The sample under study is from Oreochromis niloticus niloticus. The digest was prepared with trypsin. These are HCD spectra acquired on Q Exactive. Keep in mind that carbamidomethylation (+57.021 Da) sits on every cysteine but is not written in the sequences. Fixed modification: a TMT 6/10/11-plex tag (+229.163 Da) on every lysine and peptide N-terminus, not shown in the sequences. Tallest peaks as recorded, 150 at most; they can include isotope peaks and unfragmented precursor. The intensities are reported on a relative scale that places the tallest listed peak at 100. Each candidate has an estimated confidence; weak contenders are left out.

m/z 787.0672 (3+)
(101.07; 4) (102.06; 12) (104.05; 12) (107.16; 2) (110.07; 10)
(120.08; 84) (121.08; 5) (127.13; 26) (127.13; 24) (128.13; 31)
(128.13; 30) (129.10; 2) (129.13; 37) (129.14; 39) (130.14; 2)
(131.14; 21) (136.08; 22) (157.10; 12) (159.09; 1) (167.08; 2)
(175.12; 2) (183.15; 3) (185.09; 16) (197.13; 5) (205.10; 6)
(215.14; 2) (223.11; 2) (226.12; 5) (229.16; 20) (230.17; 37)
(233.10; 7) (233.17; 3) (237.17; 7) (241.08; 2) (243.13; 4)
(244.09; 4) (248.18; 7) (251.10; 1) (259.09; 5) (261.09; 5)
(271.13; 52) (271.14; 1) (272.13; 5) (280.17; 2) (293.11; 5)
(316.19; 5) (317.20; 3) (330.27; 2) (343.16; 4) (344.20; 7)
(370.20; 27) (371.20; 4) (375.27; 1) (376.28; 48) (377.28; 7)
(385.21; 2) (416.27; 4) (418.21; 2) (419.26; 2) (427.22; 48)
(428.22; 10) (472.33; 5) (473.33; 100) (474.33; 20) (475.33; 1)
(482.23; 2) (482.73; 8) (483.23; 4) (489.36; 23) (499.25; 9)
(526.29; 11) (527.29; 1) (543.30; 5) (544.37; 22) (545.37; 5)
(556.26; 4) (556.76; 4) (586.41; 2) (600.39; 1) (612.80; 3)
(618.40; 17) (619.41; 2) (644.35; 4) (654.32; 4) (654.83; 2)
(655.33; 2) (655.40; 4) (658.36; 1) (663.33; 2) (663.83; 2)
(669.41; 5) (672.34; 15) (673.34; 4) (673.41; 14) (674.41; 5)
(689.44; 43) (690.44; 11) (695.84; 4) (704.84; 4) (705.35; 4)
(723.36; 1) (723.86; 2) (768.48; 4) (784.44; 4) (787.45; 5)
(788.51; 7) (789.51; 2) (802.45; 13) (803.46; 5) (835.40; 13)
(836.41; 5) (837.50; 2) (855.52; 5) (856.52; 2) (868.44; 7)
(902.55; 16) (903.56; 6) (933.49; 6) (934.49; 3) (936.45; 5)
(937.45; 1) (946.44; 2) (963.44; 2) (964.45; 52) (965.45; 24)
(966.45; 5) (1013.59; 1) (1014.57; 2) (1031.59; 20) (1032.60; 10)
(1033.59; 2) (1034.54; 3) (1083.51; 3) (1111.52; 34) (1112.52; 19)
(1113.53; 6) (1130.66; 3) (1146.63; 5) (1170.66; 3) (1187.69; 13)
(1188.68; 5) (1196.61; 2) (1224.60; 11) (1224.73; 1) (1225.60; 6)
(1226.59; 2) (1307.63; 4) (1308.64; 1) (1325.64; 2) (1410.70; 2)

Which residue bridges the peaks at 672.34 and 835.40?
Spacing 163.06 -> tyrosine (Y), residue mass 163.06.

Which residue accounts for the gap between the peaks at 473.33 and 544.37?
They sit 71.04 apart, and that matches alanine (A) (residue mass 71.04).

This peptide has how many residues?
Number of residues: 16.

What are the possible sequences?
PSEEYEFLTTMEEAPK
Conf.: very strong, 99%

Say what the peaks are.
102.06 -> immonium E, 104.05 -> immonium M, 120.08 -> immonium F, 121.08 -> immonium F iso1, 127.13 -> reporter ion, 127.13 -> reporter ion, 128.13 -> reporter ion, 128.13 -> reporter ion, 129.13 -> reporter ion, 129.14 -> reporter ion, 130.14 -> reporter ion, 131.14 -> reporter ion, 136.08 -> immonium Y, 197.13 -> int(LT-H2O), 205.10 -> int(TM-CO), 215.14 -> int(LT), 230.17 -> intact tag, 233.10 -> int(TM), 237.17 -> y2++, 241.08 -> int(EE-H2O), 259.09 -> int(EE), 261.09 -> int(ME), 293.11 -> int(EY), 316.19 -> int(LTT), 376.28 -> y1+, 377.28 -> y1+ iso1, 473.33 -> y2+, 474.33 -> y2+ iso1, 475.33 -> y2+ iso2, 543.30 -> b3+, 544.37 -> y3+, 545.37 -> y3+ iso1, 644.35 -> a4+, 655.40 -> y4-H2O+, 672.34 -> b4+, 673.34 -> b4+ iso1, 673.41 -> y4+, 674.41 -> y4+ iso1, 784.44 -> y5-H2O+, 802.45 -> y5+, 803.46 -> y5+ iso1, 835.40 -> b5+, 836.41 -> b5+ iso1, 933.49 -> y6+, 934.49 -> y6+ iso1, 936.45 -> a6+, 937.45 -> a6+ iso1, 946.44 -> b6-H2O+, 964.45 -> b6+, 965.45 -> b6+ iso1, 966.45 -> b6+ iso2, 1034.54 -> y7+, 1111.52 -> b7+, 1112.52 -> b7+ iso1, 1113.53 -> b7+ iso2, 1196.61 -> a8+, 1224.60 -> b8+, 1225.60 -> b8+ iso1, 1307.63 -> b9-H2O+, 1308.64 -> b9-H2O+ iso1, 1325.64 -> b9+

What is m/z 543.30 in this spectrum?
mz=543.30; ion=b3+; description=the first 3 residues (PSE), charge 1+

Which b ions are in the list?
b3, b4, b5, b6, b7, b8 and b9.